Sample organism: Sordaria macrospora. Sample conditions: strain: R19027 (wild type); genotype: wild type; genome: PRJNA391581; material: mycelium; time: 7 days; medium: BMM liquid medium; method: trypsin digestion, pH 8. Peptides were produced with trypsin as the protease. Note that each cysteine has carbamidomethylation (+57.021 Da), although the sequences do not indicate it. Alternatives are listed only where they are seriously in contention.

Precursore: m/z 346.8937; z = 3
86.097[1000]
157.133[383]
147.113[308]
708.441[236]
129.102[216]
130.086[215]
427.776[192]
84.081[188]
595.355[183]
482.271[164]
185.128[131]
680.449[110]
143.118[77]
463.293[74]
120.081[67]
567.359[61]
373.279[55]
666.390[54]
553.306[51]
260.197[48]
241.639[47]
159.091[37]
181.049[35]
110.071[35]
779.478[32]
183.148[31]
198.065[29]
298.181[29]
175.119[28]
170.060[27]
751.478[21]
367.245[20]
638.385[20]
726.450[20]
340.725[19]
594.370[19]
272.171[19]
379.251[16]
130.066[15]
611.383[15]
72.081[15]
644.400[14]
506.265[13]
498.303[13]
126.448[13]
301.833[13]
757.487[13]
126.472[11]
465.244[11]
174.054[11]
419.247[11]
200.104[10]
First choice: LAPIRDILK, probability 0.99
Chemical formula: C48H87N13O12 | Precursor error: -0.4 ppm | Share of listed intensity explained: 80% | Protein match: Pentafunctional AROM polypeptide (SMACR_02366, A0A8S8ZL03) | Position in protein: 230-238 | Species: Sordaria macrospora | Precursor neutral mass: 1037.659 Da | Residues the ladder does not order: R5-D6
Interpreted peaks: 84.08 = imm(K-NH3), 86.10 = imm(L/I), 129.10 = y1-H2O, 130.09 = y1-NH3, 147.11 = y1, 157.13 = a2, 185.13 = b2, 260.20 = y2, 367.25 = int(PIR), 373.28 = y3, 379.25 = y6^2, 427.78 = y7^2, 463.29 = y8^2, 482.27 = int(PIRD), 498.30 = int(IRDI), 595.36 = int(PIRDI), 644.40 = y5, 666.39 = b6, 708.44 = int(PIRDIL), 751.48 = a7, 757.49 = y6, 779.48 = b7